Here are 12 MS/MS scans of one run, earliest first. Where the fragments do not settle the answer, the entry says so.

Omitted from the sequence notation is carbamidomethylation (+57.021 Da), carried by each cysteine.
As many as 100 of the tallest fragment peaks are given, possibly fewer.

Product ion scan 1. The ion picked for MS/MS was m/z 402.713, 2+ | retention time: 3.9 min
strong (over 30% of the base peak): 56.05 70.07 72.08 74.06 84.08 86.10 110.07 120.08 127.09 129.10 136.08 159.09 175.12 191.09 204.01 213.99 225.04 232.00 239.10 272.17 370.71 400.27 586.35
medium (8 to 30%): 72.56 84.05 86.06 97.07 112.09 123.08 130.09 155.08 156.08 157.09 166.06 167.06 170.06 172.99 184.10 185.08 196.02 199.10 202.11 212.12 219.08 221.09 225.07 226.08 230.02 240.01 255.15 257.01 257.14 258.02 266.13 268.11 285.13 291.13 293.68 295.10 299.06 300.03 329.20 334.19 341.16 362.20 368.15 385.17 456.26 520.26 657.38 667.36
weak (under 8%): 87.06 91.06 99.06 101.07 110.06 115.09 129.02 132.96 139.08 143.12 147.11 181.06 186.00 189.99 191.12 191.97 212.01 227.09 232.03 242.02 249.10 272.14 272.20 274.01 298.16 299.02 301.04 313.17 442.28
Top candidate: unknown
Precursor neutral mass: 803.411 Da

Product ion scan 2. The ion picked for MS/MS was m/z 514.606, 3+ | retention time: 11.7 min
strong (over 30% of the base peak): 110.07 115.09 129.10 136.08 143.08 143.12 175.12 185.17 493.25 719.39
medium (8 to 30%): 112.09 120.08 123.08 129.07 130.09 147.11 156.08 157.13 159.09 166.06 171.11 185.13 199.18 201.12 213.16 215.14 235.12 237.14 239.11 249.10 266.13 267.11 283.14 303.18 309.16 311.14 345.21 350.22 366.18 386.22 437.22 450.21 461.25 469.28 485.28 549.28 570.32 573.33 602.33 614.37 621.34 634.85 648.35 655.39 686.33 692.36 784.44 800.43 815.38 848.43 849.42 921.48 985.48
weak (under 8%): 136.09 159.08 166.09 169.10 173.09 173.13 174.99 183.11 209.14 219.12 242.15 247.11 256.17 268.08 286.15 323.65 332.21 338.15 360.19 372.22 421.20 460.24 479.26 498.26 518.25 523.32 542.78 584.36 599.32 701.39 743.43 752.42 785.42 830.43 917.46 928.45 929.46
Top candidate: not identified
Precursor neutral mass: 1540.796 Da

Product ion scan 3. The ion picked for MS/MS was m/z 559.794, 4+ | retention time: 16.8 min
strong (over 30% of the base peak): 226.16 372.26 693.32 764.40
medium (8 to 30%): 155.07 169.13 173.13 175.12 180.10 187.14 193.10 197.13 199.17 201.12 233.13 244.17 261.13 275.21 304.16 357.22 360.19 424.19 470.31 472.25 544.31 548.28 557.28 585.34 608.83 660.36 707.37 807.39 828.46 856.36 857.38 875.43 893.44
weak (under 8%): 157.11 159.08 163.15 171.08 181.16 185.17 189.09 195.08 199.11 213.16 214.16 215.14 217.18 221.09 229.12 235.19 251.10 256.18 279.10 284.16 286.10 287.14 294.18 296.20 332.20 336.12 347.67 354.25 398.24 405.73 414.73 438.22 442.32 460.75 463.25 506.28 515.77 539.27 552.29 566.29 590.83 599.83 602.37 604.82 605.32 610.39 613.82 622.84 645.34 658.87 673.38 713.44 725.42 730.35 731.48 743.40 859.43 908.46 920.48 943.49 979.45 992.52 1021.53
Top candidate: unidentified
Precursor neutral mass: 2235.147 Da

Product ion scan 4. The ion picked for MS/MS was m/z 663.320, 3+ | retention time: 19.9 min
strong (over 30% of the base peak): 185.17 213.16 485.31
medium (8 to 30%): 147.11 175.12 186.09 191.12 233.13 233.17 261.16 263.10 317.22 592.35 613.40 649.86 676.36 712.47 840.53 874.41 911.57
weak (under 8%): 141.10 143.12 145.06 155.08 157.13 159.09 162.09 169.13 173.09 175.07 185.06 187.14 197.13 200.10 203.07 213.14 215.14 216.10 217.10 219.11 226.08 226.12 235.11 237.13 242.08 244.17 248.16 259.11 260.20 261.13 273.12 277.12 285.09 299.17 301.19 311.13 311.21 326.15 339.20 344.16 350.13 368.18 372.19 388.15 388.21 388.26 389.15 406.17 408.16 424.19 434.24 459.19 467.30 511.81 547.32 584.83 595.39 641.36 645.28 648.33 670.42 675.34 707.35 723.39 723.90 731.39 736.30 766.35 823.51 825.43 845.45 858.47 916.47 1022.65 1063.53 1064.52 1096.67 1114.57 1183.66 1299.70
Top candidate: no confident match
Precursor neutral mass: 1986.938 Da

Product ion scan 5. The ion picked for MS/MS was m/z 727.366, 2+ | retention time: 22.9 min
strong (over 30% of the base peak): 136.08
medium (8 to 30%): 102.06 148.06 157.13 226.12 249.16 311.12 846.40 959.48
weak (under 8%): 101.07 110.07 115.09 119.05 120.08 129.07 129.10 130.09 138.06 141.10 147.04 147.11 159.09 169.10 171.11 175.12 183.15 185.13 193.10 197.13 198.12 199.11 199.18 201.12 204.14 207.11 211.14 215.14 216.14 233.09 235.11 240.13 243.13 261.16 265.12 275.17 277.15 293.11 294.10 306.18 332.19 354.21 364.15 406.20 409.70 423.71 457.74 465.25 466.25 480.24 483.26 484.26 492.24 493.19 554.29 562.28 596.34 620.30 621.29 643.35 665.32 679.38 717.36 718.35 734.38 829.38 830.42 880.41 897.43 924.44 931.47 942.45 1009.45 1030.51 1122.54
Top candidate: no confident match
Precursor neutral mass: 1452.717 Da

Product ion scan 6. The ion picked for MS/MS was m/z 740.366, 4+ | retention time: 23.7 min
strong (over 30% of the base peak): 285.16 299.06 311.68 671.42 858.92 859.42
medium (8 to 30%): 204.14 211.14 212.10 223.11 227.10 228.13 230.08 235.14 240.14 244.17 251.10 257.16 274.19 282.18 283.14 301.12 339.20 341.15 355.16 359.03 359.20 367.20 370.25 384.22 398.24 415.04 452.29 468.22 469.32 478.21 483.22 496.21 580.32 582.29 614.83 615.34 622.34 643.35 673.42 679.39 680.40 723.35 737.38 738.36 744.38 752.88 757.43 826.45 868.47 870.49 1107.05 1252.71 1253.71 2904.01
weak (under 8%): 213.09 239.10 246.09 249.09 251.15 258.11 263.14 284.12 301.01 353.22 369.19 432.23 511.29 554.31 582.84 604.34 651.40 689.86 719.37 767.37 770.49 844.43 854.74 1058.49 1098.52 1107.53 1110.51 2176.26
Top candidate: no confident match
Precursor neutral mass: 2957.435 Da

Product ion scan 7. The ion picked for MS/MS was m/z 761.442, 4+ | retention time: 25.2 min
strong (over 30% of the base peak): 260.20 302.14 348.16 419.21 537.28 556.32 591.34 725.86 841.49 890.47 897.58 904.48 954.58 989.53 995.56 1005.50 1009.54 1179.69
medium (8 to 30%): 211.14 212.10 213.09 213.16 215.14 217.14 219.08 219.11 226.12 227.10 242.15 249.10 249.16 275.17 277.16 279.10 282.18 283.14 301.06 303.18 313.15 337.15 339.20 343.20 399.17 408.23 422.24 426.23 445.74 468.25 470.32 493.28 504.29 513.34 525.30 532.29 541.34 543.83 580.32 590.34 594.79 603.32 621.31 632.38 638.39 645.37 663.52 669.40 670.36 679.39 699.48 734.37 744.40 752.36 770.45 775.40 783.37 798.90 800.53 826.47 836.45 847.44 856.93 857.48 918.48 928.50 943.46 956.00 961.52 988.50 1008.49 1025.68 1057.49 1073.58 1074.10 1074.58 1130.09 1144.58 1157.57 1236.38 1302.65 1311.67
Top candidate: DAKERDGQQVLRPLSNPIKPTGGLVILK, probability 60%; anything else, probability 40%
Precursor neutral mass: 3041.739 Da
Interpreted peaks:
- 260.20: y2
- 699.48: y7
- 800.53: y8
- 897.58: y9
- 1025.68: y10
- 513.34: y10^2
- 904.48: b16^2
- 603.32: b16^3
- 1009.54: b18^2
- 1073.58: b19^2

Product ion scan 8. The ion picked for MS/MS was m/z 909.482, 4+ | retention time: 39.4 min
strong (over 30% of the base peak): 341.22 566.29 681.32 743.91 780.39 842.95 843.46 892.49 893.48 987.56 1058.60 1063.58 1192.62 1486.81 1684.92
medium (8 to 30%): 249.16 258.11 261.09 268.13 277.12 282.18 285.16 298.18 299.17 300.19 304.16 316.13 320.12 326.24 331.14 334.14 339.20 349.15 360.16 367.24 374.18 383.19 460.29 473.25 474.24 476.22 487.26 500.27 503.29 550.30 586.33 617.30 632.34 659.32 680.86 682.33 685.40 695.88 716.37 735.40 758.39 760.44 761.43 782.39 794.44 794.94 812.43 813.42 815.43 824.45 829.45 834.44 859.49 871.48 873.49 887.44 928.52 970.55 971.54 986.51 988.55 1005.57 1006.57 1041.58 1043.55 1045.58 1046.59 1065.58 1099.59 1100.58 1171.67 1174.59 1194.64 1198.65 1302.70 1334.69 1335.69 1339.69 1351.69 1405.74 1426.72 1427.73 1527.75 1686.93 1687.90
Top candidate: unassigned
Precursor neutral mass: 3633.899 Da

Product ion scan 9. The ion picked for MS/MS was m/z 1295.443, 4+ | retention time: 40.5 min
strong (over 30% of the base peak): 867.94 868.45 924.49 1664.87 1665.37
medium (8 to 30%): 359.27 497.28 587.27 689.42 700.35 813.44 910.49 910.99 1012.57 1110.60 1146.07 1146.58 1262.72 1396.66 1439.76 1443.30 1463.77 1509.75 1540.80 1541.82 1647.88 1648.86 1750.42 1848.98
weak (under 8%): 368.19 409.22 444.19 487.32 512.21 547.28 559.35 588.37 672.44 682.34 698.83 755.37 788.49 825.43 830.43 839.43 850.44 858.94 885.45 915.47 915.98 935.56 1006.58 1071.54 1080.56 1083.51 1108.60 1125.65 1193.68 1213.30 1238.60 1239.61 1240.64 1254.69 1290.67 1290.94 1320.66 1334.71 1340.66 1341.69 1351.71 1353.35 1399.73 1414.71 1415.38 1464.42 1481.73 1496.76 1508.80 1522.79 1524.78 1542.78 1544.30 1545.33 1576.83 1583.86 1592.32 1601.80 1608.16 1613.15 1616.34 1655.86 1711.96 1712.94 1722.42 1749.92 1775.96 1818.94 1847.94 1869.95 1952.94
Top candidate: unknown
Precursor neutral mass: 5177.743 Da

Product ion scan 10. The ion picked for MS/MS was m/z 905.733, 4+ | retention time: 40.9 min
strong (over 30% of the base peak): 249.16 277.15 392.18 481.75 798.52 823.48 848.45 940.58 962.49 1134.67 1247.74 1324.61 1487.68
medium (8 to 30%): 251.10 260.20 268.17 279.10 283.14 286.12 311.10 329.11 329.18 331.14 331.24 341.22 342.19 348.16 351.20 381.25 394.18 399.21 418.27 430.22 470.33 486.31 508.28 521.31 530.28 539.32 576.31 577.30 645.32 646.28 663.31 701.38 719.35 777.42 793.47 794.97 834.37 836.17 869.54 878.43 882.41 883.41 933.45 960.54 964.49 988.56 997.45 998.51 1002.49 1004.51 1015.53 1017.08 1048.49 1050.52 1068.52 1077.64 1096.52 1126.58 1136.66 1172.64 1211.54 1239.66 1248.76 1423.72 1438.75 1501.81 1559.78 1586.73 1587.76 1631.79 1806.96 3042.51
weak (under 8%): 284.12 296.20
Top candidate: no reliable match
Precursor neutral mass: 3618.903 Da

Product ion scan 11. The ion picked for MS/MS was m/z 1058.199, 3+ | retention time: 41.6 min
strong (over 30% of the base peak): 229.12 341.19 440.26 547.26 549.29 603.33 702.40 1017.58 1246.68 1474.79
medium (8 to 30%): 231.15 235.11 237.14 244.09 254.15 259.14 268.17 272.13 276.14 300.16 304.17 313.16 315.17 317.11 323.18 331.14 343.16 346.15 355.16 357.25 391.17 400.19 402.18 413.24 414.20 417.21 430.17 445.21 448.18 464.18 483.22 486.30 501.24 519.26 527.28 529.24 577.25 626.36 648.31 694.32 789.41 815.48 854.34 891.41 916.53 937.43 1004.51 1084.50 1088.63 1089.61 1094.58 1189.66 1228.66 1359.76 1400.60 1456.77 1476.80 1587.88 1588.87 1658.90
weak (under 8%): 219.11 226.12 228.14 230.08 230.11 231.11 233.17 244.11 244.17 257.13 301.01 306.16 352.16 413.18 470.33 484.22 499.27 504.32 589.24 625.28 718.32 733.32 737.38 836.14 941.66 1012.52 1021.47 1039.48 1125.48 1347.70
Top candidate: no reliable match
Precursor neutral mass: 3171.575 Da

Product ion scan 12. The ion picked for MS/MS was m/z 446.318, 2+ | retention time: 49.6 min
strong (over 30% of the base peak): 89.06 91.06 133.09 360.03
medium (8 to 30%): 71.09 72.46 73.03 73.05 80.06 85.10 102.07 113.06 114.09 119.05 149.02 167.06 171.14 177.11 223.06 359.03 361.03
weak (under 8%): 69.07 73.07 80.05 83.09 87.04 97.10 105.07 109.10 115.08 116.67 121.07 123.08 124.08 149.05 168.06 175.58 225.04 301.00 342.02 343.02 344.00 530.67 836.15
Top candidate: no confident match
Precursor neutral mass: 890.621 Da

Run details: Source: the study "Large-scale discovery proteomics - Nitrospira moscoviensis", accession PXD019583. Biological source: Nitrospira moscoviensis. Experimental condition: strain: M-1; genome: NZ_CP011801.1; material: cells; medium: NOB mineral salts medium with nitrite; setting: membrane bioreactor, steady state; extract: membrane protein fraction (DDM solubilised). Digested with trypsin. What were the spectra measured on? Q Exactive.